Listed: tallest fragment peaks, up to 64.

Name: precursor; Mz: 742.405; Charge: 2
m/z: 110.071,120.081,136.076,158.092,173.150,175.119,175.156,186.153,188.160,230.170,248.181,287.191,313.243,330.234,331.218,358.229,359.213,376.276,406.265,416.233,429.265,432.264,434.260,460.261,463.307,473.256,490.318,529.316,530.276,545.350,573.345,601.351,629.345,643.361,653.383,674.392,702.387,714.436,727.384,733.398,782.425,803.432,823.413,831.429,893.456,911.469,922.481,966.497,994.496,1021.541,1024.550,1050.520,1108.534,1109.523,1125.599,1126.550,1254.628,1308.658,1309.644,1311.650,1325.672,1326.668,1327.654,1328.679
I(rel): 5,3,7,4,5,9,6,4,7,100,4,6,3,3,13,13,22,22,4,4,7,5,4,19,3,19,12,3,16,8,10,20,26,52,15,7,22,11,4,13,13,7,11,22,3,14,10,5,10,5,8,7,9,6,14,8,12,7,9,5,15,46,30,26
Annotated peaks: 376.276 = y1 | 490.318 = y2 | 653.383 = y3 | 782.425 = y4 | 911.469 = y5 | 1024.550 = y6 | 1125.599 = y7 | 359.213 = b1 | 460.261 = b2 | 573.345 = b3 | 702.387 = b4 | 831.429 = b5 | 994.496 = b6 | 1108.534 = b7 | 893.456 = y5-H2O | 331.218 = a1 | 432.264 = a2 | 545.350 = a3 | 674.392 = a4 | 803.432 = a5 | 966.497 = a6 | 733.398 = precursor-H2O(2+) | 136.076 = imm. Y | 230.170 = intact tag
Putative peptide: [+229.1629]-ETLEEYNK[+229.1629] (prob. 0.99)
Modifications: a TMT 6/10/11-plex tag on the N-terminus and a TMT 6/10/11-plex tag on K8
Cleavages seen: 7 of 7
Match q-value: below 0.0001
Source protein: Homeobox protein cut-like 1 (CUX1, P39880)

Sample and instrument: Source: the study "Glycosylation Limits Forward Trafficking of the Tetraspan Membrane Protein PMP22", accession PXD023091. The sample was obtained from Homo sapiens. Sample conditions: strain: HEK293; material: cell lysate; treatment: anti-myc co-immunoprecipitation (PMP22 bait); extract: anti-myc immunoprecipitate; method: TMT 6-plex, MudPIT LC-MS/MS. enzyme=trypsin. The fragments were produced by HCD.